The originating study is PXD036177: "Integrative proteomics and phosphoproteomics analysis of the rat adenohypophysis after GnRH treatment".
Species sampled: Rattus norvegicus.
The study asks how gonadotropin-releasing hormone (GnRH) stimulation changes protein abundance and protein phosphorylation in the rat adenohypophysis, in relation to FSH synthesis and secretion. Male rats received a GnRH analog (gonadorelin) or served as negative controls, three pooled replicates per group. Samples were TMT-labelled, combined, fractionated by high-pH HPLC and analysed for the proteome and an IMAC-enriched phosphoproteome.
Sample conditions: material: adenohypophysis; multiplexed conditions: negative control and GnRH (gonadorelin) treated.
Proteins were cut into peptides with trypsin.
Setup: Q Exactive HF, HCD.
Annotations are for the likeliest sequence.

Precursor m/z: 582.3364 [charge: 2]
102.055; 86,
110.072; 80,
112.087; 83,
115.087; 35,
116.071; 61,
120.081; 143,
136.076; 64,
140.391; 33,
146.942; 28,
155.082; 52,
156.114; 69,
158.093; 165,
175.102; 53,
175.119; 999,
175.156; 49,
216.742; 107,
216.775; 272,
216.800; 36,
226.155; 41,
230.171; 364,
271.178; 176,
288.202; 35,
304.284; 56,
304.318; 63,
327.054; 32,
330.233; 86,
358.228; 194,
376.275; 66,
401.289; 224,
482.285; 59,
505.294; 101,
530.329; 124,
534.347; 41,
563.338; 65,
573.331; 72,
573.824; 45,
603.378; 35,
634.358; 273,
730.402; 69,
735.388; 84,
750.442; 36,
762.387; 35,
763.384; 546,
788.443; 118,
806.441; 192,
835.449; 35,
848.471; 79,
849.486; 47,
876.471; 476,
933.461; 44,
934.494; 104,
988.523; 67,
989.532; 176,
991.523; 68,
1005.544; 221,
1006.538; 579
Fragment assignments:
175.119,y1 +R
288.202,y2 +L
401.289,y3 +L
530.329,y4 +E
806.441,y6 +FE
358.228,b1 +[+229.1629]-Q
505.294,b2 +F
763.384,b4 +EE
876.471,b5 +L
989.532,b6 +L
158.093,y1-NH3
271.178,y2-NH3
788.443,y6-H2O
330.233,a1
735.388,a4
848.471,a5
573.331,parent-H2O++
573.824,parent-NH3++
102.055,Imm-E
112.087,Imm-R-NH3
120.081,Imm-F
230.171,tag ion
Best candidate: [+229.1629]-QFEELLR (confidence 0.99)
Mods: a TMT 6/10/11-plex tag on the N-terminus
Calculated mass: 1162.6549 Da
Intensity explained: 61%
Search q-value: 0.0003
Protein's organism: Rattus norvegicus
Observed mass: 1162.658 Da
Residues the ladder does not order: none